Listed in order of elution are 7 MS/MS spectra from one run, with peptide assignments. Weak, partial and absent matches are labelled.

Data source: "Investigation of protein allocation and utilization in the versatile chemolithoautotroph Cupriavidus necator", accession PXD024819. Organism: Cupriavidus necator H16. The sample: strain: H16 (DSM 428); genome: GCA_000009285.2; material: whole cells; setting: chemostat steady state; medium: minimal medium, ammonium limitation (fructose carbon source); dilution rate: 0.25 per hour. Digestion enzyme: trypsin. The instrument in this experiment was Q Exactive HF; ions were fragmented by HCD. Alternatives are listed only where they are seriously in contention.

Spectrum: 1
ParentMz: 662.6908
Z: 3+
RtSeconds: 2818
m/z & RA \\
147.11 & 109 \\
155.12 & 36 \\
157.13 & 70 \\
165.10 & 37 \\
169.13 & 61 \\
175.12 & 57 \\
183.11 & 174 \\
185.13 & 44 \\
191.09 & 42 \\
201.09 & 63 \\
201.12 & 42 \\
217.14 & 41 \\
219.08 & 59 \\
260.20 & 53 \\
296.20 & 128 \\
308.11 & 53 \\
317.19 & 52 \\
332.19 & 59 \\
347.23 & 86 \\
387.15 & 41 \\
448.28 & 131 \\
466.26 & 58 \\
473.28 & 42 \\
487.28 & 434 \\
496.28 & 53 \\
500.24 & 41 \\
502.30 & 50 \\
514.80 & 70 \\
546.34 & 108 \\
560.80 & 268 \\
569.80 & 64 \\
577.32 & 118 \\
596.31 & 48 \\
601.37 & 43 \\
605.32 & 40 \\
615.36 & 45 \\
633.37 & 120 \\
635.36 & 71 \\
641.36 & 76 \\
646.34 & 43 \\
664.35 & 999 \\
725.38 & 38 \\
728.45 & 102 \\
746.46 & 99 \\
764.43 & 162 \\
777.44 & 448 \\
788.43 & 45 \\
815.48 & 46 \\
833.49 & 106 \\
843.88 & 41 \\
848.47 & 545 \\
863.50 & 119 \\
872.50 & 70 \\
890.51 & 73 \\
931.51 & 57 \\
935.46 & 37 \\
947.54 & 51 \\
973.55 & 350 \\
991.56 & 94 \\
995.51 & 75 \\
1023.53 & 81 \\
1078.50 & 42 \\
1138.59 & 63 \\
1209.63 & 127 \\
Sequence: (+26.02)-VGILHSLSGTM(+15.99)AISETSLK
Estimated probability: 80%
Annotation: 664.35 [y6] | 848.47 [y8] | 777.44 [y7] | 487.28 [b10-H2O++] | 973.55 [b10-H2O] | 560.80 [b11-H2O++] | 183.11 [b2] | 448.28 [y4] | 296.20 [b3] | 1209.63 [b12] | 633.37 [b6] | 577.32 [y5] | 147.11 [y1] | 546.34 [b5] | 833.49 [b8] | 728.45 [b7-H2O] | 746.46 [b7] | 991.56 [b10] | 347.23 [y3] | 641.36 [precursor-CH4SO+++] | 995.51 [y9] | 890.51 [b9] | 157.13 [internal-AI-CO] | 872.50 [b9-H2O] | 569.80 [b11++] | 1138.59 [b11] | 219.08 [internal-M(+15.99)A] | 931.51 [y9-CH4SO] | 496.28 [b10++] | 260.20 [y2] | 317.19 [b6++] | 596.31 [b12-H2O++] | 815.48 [b8-H2O] | 615.36 [b6-H2O] | 185.13 [internal-AI] | 646.34 [y6-H2O] | 201.12 [internal-SL] | 191.09 [internal-M(+15.99)A-CO] | 605.32 [b12++] | 165.10 [b2-H2O] | 155.12 [a2]

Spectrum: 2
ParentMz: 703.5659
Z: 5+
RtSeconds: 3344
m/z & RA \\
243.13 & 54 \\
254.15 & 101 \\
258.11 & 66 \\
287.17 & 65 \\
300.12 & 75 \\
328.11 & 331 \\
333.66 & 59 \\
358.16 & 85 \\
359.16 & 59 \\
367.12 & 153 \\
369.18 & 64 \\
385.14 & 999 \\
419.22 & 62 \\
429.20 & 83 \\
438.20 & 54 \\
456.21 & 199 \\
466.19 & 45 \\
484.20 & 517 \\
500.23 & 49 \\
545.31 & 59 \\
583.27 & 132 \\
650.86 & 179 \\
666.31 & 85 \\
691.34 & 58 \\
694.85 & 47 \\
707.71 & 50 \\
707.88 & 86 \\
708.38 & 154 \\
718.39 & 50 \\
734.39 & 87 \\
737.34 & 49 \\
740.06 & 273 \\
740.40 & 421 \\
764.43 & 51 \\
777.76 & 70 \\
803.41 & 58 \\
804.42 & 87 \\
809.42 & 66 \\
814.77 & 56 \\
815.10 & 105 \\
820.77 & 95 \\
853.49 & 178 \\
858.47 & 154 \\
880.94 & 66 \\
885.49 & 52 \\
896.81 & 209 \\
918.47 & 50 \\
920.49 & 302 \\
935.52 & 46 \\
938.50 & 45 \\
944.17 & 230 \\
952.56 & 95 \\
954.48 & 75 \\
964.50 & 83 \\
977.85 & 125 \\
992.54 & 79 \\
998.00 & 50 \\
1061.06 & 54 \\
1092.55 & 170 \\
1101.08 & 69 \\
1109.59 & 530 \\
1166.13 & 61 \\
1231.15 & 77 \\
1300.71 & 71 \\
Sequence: (+26.02)-DGEGVVTAADIELPHDVEIINPNHVIAHLSAGGK
Estimated probability: 85%
Annotation: 385.14 [b4] | 1109.59 [y21++] | 484.20 [b5] | 740.40 [y8] | 328.11 [b3] | 920.49 [y26+++] | 740.06 [y21+++] | 944.17 [y27+++] | 896.81 [y25+++] | 456.21 [a5] | 650.86 [y13++] | 853.49 [y9] | 858.47 [y24+++] | 367.12 [b4-H2O] | 583.27 [b6] | 977.85 [y28+++] | 952.56 [y10] | 820.77 [y23+++] | 707.88 [y14++] | 358.16 [internal-DIE] | 666.31 [b7-H2O] | 429.20 [internal-ADIE] | 992.54 [y19++] | 300.12 [a3] | 1300.71 [y13] | 777.76 [y22+++] | 1101.08 [y21-NH3++] | 258.11 [internal-AAD] | 419.22 [y5] | 1166.13 [y22++] | 545.31 [y11++] | 359.16 [internal-TAAD] | 691.34 [internal-PHDVEI] | 1061.06 [y20++] | 243.13 [internal-IE] | 885.49 [y17++] | 764.43 [y15++] | 707.71 [y20+++] | 737.34 [b8-H2O] | 935.52 [y10-NH3] | 466.19 [b5-H2O]

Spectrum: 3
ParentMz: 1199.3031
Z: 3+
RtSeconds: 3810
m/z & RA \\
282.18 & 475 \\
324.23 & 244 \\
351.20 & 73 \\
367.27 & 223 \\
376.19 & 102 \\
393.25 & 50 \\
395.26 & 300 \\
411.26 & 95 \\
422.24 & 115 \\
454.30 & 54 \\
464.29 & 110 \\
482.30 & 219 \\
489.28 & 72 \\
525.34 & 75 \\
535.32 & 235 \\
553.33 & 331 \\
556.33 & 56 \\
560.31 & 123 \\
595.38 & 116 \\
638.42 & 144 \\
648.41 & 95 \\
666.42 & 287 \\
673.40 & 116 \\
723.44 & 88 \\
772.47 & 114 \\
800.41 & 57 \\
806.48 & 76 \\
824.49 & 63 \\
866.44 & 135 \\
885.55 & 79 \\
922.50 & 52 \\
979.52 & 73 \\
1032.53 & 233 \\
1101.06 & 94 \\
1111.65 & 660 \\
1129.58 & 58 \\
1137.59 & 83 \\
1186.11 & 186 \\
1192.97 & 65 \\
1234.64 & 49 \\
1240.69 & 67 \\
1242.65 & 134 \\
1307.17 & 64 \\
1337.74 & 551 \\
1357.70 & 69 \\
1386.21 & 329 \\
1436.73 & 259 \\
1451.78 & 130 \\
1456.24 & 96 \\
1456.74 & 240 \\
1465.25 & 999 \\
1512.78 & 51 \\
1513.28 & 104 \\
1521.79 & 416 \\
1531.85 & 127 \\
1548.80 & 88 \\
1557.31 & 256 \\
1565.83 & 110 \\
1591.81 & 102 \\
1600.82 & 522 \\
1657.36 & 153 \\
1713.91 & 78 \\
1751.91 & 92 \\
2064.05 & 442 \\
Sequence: APLLSALGTGTEIGLHPGSAWNNPEPEIVLAINSR with an M+1 precursor
Estimated probability: 99%
Annotation: 1465.25 [y28++] | 1111.65 [y10] | 1337.74 [y12] | 1600.82 [y31++] | 282.18 [b3] | 2064.05 [y19] | 1521.79 [y29++] | 553.33 [b6] | 1386.21 [y26++] | 395.26 [b4] | 666.42 [b7] | 1436.73 [y27++] | 1557.31 [y30++] | 324.23 [internal-PLL] | 1456.74 [y28-NH3++] | 535.32 [b6-H2O] | 1032.53 [y19++] | 367.27 [a4] | 482.30 [b5] | 1186.11 [y22++] | 1657.36 [y32++] | 638.42 [a7] | 1451.78 [y13] | 1531.85 [b16] | 560.31 [y5] | 595.38 [internal-PLLSAL] | 673.40 [y6] | 772.47 [y7] | 464.29 [b5-H2O] | 1565.83 [y14] | 1513.28 [y29-NH3++] | 376.19 [y3] | 1591.81 [y31-H2O++] | 1456.24 [y28-H2O++] | 648.41 [b7-H2O] | 411.26 [internal-PLLS] | 1101.06 [y20++] | 1751.91 [y15] | 723.44 [b8] | 1548.80 [y14-NH3] | 885.55 [y8] | 1713.91 [y33++] | 806.48 [b9-H2O] | 525.34 [a6] | 489.28 [y4] | 1357.70 [y25++] | 1240.69 [y11] | 1192.97 [precursor-H2O+++] | 1307.17 [y24++] | 824.49 [b9] | 1129.58 [b23++] | 556.33 [y10++] | 454.30 [a5] | 922.50 [b20++] | 1512.78 [y29-H2O++]

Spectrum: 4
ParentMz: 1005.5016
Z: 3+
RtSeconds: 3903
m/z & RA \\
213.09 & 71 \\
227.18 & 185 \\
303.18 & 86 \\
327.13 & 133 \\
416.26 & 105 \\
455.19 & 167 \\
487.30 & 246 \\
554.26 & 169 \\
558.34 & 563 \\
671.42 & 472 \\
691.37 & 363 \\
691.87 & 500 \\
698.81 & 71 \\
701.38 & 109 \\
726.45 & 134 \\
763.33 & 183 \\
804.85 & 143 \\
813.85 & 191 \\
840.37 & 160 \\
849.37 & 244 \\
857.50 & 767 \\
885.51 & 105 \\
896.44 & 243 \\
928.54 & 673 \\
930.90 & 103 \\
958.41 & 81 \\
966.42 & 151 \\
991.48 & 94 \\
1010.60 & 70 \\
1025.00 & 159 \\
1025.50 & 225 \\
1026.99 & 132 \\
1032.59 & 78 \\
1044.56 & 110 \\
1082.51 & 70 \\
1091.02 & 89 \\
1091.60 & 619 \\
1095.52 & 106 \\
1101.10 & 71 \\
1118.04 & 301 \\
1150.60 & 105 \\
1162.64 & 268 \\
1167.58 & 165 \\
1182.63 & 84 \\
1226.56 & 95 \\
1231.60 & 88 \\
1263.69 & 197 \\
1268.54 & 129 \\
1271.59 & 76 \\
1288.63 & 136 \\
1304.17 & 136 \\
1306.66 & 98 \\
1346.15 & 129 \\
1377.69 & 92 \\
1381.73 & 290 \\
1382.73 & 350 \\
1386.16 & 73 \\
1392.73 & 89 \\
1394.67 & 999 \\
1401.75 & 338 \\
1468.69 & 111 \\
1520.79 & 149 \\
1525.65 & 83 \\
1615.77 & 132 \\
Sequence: LIPN(+0.98)NQVWRPC(+57.02)DGAETAYAWLAALQR
Estimated probability: 85%
Annotation: 1394.67 [y24++] | 857.50 [y7] | 928.54 [y8] | 1091.60 [y9] | 558.34 [y5] | 671.42 [y6] | 1118.04 [y19++] | 1162.64 [y10] | 487.30 [y4] | 1025.50 [y18++ isotope] | 1263.69 [y11] | 227.18 [b2] | 554.26 [internal-PN(+0.98)NQV] | 455.19 [internal-PN(+0.98)NQ] | 1167.58 [y20++] | 1025.00 [y18++] | 1520.79 [y14] | 1288.63 [y22++] | 327.13 [internal-PN(+0.98)N] | 1346.15 [y23++] | 416.26 [y3] | 1392.73 [y12] | 1231.60 [y21++] | 303.18 [y2] | 1386.16 [y24-NH3++] | 213.09 [internal-PN(+0.98)]

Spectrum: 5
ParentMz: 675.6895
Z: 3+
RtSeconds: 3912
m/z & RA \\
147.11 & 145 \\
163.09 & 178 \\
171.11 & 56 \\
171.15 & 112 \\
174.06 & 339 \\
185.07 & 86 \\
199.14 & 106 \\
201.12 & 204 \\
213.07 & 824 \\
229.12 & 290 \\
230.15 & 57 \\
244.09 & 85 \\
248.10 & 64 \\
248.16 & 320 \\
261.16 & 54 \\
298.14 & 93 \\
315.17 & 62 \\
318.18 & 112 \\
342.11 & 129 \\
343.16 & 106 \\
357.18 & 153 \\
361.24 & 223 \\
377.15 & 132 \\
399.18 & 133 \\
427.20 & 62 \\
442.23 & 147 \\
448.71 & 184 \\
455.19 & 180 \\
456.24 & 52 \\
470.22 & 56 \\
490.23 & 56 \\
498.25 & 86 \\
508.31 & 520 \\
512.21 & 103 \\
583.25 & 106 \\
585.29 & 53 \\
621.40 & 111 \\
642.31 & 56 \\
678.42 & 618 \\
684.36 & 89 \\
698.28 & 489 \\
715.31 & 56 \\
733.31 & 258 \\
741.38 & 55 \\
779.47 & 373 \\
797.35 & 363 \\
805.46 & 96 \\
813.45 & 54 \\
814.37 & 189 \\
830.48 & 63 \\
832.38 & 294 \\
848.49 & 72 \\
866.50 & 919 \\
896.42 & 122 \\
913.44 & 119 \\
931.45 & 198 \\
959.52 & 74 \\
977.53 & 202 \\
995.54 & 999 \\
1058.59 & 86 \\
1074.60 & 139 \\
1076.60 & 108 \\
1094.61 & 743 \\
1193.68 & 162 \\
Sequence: W(+3.99)GEIGADVVVESTGIFLTK
Estimated probability: 90%
Annotation: 995.54 [y9] | 866.50 [y8] | 1094.61 [y10] | 678.42 [y6] | 508.31 [y4] | 779.47 [y7] | 248.16 [y2] | 832.38 [b8] | 229.12 [internal-VE] | 733.31 [b7] | 361.24 [y3] | 201.12 [internal-VE-CO] | 977.53 [y9-H2O] | 931.45 [b9] | 814.37 [b8-H2O] | 163.09 [a1] | 1193.68 [y11] | 357.18 [internal-GEIG] | 147.11 [y1] | 377.15 [b3] | 913.44 [b9-H2O] | 318.18 [internal-GIF] | 171.15 [internal-VV-CO] | 621.40 [y5] | 1076.60 [y10-H2O] | 199.14 [internal-VV] | 343.16 [internal-GADV] | 244.09 [internal-GAD] | 848.49 [y8-H2O] | 248.10 [b2] | 230.15 [y2-H2O] | 171.11 [internal-IG] | 715.31 [b7-H2O] | 490.23 [b4] | 261.16 [internal-IF]

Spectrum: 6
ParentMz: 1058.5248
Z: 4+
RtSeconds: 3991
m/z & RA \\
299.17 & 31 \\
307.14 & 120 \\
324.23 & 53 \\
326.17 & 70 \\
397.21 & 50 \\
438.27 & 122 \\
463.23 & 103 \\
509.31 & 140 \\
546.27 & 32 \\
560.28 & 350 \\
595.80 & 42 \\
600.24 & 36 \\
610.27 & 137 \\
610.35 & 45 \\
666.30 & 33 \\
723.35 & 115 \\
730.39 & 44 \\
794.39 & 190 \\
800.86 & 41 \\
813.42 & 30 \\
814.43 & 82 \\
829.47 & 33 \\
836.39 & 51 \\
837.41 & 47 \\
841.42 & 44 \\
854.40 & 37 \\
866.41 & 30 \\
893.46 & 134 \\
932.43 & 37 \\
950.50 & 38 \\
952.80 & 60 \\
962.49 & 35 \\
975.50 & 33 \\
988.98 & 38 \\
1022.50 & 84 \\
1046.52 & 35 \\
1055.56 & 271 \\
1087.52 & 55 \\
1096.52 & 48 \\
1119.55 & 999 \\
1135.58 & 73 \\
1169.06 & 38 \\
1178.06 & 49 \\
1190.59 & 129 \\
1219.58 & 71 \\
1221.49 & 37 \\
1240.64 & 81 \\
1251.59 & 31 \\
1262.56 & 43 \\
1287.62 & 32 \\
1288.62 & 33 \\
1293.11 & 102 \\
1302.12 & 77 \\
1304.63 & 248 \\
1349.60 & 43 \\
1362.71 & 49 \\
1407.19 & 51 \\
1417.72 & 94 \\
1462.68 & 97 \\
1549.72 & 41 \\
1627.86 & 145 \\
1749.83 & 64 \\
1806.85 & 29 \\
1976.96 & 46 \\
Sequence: LKPDQMQGGC(+57.02)FSISSLGGLGGTYFTPIINAPEVAIM(+15.99)GVC(+57.02)K with an M+1 precursor
Estimated probability: 70%
Competing matches: LKPDQMQGGC(+57.02)FSISSLGGIGGTYFTPIINAPEVAIM(+15.99)GVC(+57.02)K with an M+1 precursor (30%)
These differ only by I and L, which have the same mass.
Annotation (top candidate): 1119.55 [y10] | 560.28 [y10++] | 1055.56 [y10-CH4SO] | 1304.63 [y12] | 794.39 [y7] | 1627.86 [y15] | 509.31 [internal-PIINA] | 610.27 [y5] | 893.46 [y8] | 1190.59 [y11] | 438.27 [internal-PIIN] | 307.14 [y2] | 723.35 [y6] | 463.23 [y4] | 1293.11 [b25-H2O++] | 1462.68 [b13] | 1417.72 [y13] | 1022.50 [y9] | 814.43 [y15++] | 1240.64 [y12-CH4SO] | 1302.12 [b25++] | 326.17 [internal-PEV] | 1749.83 [b16] | 1087.52 [b22-H2O++] | 324.23 [internal-PII] | 1407.19 [b27++] | 397.21 [internal-APEV] | 1178.06 [b23++] | 1096.52 [b22++] | 1976.96 [b19] | 841.42 [b7] | 730.39 [y7-CH4SO] | 1349.60 [b12] | 1262.56 [b11] | 595.80 [y11++] | 1549.72 [b14] | 1169.06 [b23-H2O++] | 988.98 [b19++] | 932.43 [b18++] | 1288.62 [y12-NH3 isotope] | 829.47 [y8-CH4SO] | 666.30 [b12-H2O++] | 546.27 [y5-CH4SO] | 1287.62 [y12-NH3] | 299.17 [internal-INA] | 1251.59 [b24++] | 866.41 [b16-H2O++] | 1806.85 [b17]

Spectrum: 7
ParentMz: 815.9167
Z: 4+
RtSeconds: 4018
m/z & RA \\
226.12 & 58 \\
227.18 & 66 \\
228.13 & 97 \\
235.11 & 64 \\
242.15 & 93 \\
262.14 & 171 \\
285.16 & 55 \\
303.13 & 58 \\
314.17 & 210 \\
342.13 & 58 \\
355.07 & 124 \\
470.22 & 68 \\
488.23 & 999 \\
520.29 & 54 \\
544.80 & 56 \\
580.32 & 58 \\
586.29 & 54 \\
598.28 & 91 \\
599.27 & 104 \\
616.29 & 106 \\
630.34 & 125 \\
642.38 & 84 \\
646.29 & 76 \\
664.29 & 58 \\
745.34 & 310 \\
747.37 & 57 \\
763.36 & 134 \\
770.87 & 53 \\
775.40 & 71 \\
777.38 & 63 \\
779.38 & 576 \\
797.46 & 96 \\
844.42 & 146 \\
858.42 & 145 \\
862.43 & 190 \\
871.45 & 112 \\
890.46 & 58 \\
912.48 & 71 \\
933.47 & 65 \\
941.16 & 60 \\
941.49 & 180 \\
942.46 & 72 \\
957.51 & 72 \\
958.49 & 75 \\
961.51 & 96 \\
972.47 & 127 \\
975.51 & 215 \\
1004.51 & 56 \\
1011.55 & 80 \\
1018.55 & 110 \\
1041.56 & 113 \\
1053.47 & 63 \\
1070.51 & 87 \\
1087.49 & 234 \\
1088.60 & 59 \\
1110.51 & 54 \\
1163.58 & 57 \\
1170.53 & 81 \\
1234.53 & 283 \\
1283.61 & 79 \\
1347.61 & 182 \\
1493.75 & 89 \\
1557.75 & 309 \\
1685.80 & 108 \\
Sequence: VVDFSNTVIIATSNLGAPIIM(+15.99)DNLEQPEDK with an M+1 precursor
Estimated probability: 99%
Annotation: 488.23 [y4] | 779.38 [y13++] | 745.34 [y6] | 1557.75 [y13] | 1234.53 [y10] | 1087.49 [y9] | 975.51 [b9] | 314.17 [b3] | 862.43 [b8] | 1347.61 [y11] | 262.14 [y2] | 844.42 [b8-H2O] | 858.42 [y7] | 763.36 [b7] | 972.47 [y8] | 1685.80 [y15] | 616.29 [y5] | 599.27 [y5-NH3] | 228.13 [internal-NL] | 242.15 [internal-LGA] | 598.28 [y5-H2O] | 1493.75 [y13-CH4SO] | 1170.53 [y10-CH4SO] | 1283.61 [y11-CH4SO] | 958.49 [b9-NH3] | 957.51 [b9-H2O] | 470.22 [y4-H2O] | 227.18 [internal-II] | 235.11 [internal-FS] | 1088.60 [b10] | 303.13 [internal-SNT] | 226.12 [internal-QP] | 342.13 [internal-PED] | 285.16 [internal-NLG] | 586.29 [internal-PIIM(+15.99)D] | 770.87 [y13-NH3++]